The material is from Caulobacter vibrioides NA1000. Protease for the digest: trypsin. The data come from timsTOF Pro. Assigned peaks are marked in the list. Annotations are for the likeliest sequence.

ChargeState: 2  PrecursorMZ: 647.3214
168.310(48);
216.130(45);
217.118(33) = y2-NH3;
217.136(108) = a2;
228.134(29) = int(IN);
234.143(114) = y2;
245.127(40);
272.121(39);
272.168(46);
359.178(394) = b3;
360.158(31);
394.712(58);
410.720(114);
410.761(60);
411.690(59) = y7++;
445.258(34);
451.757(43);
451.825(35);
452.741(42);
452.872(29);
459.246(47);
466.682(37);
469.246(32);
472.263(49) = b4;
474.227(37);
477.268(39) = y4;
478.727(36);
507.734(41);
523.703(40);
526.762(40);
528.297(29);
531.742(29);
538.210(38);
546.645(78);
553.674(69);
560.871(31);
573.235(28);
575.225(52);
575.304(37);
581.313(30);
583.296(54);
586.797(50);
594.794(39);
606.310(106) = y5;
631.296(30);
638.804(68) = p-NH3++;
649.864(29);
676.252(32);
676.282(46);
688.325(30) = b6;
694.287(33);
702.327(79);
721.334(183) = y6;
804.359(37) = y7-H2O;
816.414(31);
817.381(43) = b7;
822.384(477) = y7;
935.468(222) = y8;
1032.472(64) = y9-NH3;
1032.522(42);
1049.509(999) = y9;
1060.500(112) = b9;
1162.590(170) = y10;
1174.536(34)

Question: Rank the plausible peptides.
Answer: MINLTDEKDSK (prob. 99%)

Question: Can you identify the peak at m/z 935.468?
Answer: The identity of the m/z 935.468 peak is y8: the last 8 residues (LTDEKDSK), charge 1+.

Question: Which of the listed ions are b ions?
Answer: b3, b4, b6, b7 and b9.